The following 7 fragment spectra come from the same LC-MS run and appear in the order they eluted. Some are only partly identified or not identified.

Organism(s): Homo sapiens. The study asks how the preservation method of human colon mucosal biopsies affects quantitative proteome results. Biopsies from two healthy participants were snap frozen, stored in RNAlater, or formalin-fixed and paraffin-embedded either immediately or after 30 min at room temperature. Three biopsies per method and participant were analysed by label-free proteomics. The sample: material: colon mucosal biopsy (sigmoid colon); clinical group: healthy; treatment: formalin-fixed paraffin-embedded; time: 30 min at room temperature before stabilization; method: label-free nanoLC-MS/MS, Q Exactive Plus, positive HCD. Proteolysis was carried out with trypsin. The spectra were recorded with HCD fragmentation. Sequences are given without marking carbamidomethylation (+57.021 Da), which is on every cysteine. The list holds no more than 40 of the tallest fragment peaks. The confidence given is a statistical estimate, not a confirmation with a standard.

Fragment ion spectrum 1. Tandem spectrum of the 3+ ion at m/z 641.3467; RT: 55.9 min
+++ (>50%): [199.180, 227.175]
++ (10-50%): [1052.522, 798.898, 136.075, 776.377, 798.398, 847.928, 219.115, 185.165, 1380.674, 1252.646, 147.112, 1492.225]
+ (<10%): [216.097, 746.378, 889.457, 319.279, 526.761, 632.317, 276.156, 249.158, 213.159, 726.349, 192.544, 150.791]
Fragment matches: {"147.112": "y1", "276.156": "y2", "776.377": "y6", "889.457": "y7", "1052.522": "y8", "526.761": "y8^2", "1252.646": "y10", "1380.674": "y12", "798.398": "y14^2", "847.928": "y15^2", "227.175": "b2", "746.378": "y13-NH3^2", "199.180": "a2", "185.165": "LV-CO internal", "213.159": "LV internal", "216.097": "SQ internal", "136.075": "imm. Y", "798.898": "y14^2+i"}
Putative peptide: LLVSQGASIYIENKEEK with an M+1 precursor
Confidence: 90%
Modifications: none | Backbone bonds with an ion: 9 of 16 | Neutral mass: 1921.018 Da (M+1 peak)

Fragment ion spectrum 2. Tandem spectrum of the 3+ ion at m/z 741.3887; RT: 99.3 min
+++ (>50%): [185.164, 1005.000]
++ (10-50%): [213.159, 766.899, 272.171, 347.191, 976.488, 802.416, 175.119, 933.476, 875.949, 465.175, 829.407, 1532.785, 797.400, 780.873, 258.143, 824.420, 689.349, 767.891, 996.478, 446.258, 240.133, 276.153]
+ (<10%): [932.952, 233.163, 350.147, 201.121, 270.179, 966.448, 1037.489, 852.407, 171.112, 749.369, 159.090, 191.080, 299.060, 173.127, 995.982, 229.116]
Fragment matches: {"276.153": "y2", "347.191": "y3", "446.258": "y4", "1532.785": "y13", "766.899": "y13^2", "802.416": "y14^2", "875.949": "y15^2", "976.488": "y17^2", "1005.000": "y18^2", "213.159": "b2", "270.179": "b3", "689.349": "b7", "258.143": "y2-H2O", "995.982": "y18-H2O^2", "996.478": "y18-NH3^2", "749.369": "b14-H2O^2", "185.164": "a2", "171.112": "IG internal", "173.127": "TV-CO internal", "201.121": "TV internal", "229.116": "VE internal"}
Putative peptide: VIGSNFAPTVERDEFLVAEK with an M+1 precursor
Confidence: 90%
Modifications: none | Backbone bonds with an ion: 8 of 19 | Neutral mass: 2221.144 Da (M+1 peak)

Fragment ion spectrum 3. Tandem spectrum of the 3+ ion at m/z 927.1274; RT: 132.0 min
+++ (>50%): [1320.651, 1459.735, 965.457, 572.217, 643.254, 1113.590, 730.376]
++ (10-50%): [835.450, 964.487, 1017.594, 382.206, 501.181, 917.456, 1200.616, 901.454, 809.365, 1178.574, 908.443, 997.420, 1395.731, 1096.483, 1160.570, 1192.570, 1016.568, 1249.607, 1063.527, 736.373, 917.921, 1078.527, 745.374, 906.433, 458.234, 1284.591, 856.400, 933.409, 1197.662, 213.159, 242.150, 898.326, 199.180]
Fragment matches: {"809.365": "y6", "908.443": "y7", "965.457": "y8", "1078.527": "y9", "1192.570": "y10", "1459.735": "y13", "730.376": "y13^2", "736.373": "b7", "835.450": "b8", "964.487": "b9", "1178.574": "b11", "1249.607": "b12", "1320.651": "b13", "901.454": "y8-CH4SO", "1395.731": "y13-CH4SO", "1160.570": "b11-H2O", "213.159": "VI internal", "382.206": "PGLN internal"}
Putative peptide: HLGNTVNVEVDAAPGLNLGVIM[Oxidation]NEMR
Confidence: 50%
Close rivals: HLGNTVNVEVDAAPGLNLGVIMNEM[Oxidation]R (35%)
The fragments leave the site open.
Neutral mass: 2778.360 Da

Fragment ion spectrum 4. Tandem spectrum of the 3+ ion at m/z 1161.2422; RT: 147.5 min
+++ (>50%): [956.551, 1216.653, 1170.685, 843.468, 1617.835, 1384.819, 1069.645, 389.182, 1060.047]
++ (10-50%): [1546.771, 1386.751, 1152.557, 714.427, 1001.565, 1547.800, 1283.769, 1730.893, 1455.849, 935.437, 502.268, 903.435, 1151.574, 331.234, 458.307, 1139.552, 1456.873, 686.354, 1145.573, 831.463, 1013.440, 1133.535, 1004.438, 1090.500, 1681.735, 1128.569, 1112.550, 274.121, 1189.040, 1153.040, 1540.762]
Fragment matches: {"458.307": "y4", "714.427": "y6", "843.468": "y7", "956.551": "y8", "1069.645": "y9", "1170.685": "y10", "1283.769": "y11", "1384.819": "y12", "1455.849": "y13", "274.121": "b2", "935.437": "b8", "1681.735": "b15", "1013.440": "b18^2", "1128.569": "y21-NH3^2", "1004.438": "b18-H2O^2"}
Putative peptide: LCQPEGIHICDGTEAENTATLTLLEQQGLIR with an M+1 precursor
Confidence: 90%
Modifications: only the fixed ones | Backbone bonds with an ion: 12 of 30 | Neutral mass: 3480.705 Da (M+1 peak)

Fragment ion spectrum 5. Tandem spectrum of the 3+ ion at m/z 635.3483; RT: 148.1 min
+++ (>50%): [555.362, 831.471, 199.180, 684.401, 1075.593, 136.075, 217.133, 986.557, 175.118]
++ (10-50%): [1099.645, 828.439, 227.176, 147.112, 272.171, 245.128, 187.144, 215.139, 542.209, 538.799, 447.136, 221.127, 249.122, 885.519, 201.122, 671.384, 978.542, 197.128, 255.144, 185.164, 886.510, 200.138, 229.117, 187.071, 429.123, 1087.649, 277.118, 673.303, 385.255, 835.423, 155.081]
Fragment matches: {"175.118": "y1", "272.171": "y2", "385.255": "y3", "555.362": "y5", "684.401": "y6", "831.471": "y7", "978.542": "y8", "1075.593": "y9", "828.439": "b7", "255.144": "y2-NH3"}
Putative peptide: LKDETLQPFFEGLLPR with an M+1 precursor
Confidence: 90%
Modifications: none | Backbone bonds with an ion: 8 of 15 | Neutral mass: 1903.023 Da (M+1 peak)

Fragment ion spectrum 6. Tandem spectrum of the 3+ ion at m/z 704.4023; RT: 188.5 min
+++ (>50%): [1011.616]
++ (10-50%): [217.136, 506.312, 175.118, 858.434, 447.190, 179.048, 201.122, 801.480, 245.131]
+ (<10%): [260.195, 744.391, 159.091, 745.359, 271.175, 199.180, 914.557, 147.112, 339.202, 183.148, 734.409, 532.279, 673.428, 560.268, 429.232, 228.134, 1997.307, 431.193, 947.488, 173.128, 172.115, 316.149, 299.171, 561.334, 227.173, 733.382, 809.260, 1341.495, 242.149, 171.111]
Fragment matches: {"147.112": "y1", "260.195": "y2", "673.428": "y6", "801.480": "y7", "914.557": "y8", "1011.616": "y9", "506.312": "y9^2", "245.131": "b2", "447.190": "b4", "560.268": "b5", "744.391": "b7", "858.434": "b9", "561.334": "y10-H2O^2", "217.136": "a2", "532.279": "a5", "171.111": "GI internal", "173.128": "IS-CO internal", "199.180": "LI-CO internal", "201.122": "IS internal", "227.173": "LI internal", "228.134": "NL internal", "242.149": "IQ internal", "299.171": "GIQ internal", "316.149": "ISD internal", "339.202": "IQP internal", "429.232": "ISDL internal"}
Putative peptide: MISDLIAGGIQPLQNLSVLK with an M+1 precursor
Confidence: 90%
Modifications: none | Backbone bonds with an ion: 11 of 19 | Neutral mass: 2110.185 Da (M+1 peak)

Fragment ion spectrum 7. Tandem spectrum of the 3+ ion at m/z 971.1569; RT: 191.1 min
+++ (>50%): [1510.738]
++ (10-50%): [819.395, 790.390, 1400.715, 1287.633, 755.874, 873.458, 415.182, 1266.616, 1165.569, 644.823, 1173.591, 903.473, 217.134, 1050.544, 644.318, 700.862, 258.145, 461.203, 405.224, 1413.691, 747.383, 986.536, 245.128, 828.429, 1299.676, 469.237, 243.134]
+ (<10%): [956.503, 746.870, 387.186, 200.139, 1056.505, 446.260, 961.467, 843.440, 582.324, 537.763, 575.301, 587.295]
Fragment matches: {"446.260": "y4", "575.301": "y5", "790.390": "y7", "903.473": "y8", "1050.544": "y9", "1165.569": "y10", "1266.616": "y11", "1413.691": "y12", "1510.738": "y13", "755.874": "y13^2", "415.182": "b4", "819.395": "b8", "537.763": "b11^2", "1173.591": "b12", "587.295": "b12^2", "1287.633": "b13", "644.318": "b13^2", "1400.715": "b14", "700.862": "b14^2", "387.186": "y7-NH3^2", "746.870": "y13-H2O^2", "1056.505": "b11-H2O", "258.145": "a3", "217.134": "PF-CO internal", "243.134": "IE internal", "245.128": "PF internal", "405.224": "PGHI internal", "461.203": "PFTD internal", "469.237": "PGTVN internal", "582.324": "PGTVNI internal", "644.823": "b13^2+i"}
Putative peptide: DGIEPGHIPGTVNIPFTDFLSQEGLEK with an M+1 precursor
Confidence: 90%
Modifications: none | Backbone bonds with an ion: 14 of 26 | Neutral mass: 2910.449 Da (M+1 peak)